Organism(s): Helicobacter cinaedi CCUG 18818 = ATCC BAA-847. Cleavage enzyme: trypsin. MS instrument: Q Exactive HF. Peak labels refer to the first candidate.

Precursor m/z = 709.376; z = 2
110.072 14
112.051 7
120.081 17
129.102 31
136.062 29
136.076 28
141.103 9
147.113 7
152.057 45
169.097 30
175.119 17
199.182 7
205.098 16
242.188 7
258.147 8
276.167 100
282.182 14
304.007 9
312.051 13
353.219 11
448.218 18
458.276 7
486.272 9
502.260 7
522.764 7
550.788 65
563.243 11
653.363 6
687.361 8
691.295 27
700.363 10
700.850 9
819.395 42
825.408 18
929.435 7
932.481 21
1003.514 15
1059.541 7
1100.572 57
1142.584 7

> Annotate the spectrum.
175.119 -> y1, 276.167 -> y2, 448.218 -> y4, 563.243 -> y5, 691.295 -> y6, 819.395 -> y7, 932.481 -> y8, 1003.514 -> y9, 502.260 -> y9++, 1100.572 -> y10, 550.788 -> y10++, 205.098 -> b2, 486.272 -> b5, 1142.584 -> b11, 458.276 -> a5, 141.103 -> int PA-CO, 169.097 -> int PA, 242.188 -> int IK, 282.182 -> int LPA, 653.363 -> int PAIKQD, 120.081 -> F immonium

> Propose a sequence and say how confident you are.
1. FGLPAIKQDGDTR [0.99]

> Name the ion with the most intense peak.
m/z: 276.167 | Ion: y2 | Description: the last 2 residues (TR), charge 1+

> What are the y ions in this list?
y1, y2, y4, y5, y6, y7, y8, y9 and y10.

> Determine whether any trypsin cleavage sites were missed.
Cleavage did not occur after K7; the total is 1.

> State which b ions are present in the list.
b2, b5 and b11.